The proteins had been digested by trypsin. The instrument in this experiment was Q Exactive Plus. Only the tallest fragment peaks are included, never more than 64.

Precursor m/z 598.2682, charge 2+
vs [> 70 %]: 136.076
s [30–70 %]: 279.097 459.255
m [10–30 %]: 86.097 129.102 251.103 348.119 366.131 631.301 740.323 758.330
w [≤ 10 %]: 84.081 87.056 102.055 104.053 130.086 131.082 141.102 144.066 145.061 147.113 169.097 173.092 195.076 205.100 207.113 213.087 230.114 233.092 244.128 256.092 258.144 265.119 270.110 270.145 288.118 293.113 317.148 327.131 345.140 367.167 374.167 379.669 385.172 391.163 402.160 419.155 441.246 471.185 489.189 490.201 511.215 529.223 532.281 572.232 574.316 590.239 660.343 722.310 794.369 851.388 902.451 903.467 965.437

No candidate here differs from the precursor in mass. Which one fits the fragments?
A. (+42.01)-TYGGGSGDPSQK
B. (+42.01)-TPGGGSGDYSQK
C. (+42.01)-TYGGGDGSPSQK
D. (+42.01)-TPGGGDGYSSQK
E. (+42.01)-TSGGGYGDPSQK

E
Ion types: b and y; matched: 4 for A, 2 for B, 3 for C, 2 for D and 10 for E.

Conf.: fairly high, 90%
Assigned peaks: 84.081 = immonium K-NH3, 129.102 = y_1-H2O, 130.086 = y_1-NH3, 136.076 = immonium Y, 144.066 = b_1, 147.113 = y_1, 213.087 = b_2-H2O, 258.144 = y_2-NH3, 270.110 = b_3-H2O, 288.118 = b_3, 317.148 = a_4, 327.131 = b_4-H2O, 345.140 = b_4, 374.167 = a_5, 402.160 = b_5, 441.246 = y_4-H2O, 459.255 = y_4, 631.301 = y_6, 794.369 = y_7, 851.388 = y_8, 965.437 = y_10